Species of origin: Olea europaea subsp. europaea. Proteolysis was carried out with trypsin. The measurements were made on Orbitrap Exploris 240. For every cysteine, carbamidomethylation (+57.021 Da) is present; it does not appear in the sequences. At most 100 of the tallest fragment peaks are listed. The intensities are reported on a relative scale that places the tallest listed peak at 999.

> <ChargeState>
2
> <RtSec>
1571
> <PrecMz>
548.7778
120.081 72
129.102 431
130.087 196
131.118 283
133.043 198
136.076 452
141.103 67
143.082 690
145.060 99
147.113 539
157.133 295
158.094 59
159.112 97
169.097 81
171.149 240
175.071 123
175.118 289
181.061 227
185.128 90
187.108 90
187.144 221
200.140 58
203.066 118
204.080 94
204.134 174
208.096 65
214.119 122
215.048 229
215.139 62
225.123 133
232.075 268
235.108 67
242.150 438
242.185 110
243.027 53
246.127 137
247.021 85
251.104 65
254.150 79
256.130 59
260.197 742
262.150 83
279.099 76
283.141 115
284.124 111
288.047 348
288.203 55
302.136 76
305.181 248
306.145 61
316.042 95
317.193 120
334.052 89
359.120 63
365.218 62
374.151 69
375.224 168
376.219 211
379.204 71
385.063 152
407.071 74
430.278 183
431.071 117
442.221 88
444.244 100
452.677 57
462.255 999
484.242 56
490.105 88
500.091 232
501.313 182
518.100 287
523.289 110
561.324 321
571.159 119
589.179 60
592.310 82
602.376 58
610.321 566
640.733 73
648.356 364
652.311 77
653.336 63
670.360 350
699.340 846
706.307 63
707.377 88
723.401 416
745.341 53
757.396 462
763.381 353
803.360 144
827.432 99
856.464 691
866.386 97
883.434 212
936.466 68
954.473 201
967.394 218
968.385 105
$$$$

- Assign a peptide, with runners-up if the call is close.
  AAACISFATGK
Posterior probability: 99%

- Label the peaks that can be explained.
  147.113: y1 | 204.134: y2 | 305.181: y3 | 376.219: y4 | 523.289: y5 | 262.150: y5(2+) | 610.321: y6 | 723.401: y7 | 883.434: y8 | 442.221: y8(2+) | 954.473: y9 | 143.082: b2 | 214.119: b3 | 374.151: b4 | 129.102: y1-H2O | 130.087: y1-NH3 | 187.108: y2-NH3 | 592.310: y6-H2O | 936.466: y9-H2O | 306.145: int SFA | 120.081: imm F | 133.043: imm C(cam)

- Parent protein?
  Non-specific lipid-transfer protein (OLEA9_A031096, A0A8S0TUN1), residues 62 to 72; the same sequence is also encoded elsewhere (other genes: 1).

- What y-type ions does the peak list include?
  y1, y2, y3, y4, y5, y6, y7, y8 and y9.

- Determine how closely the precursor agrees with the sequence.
  Since the calculated m/z is 548.7764, the error works out to +2.5 ppm.

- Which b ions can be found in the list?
  b2, b3 and b4.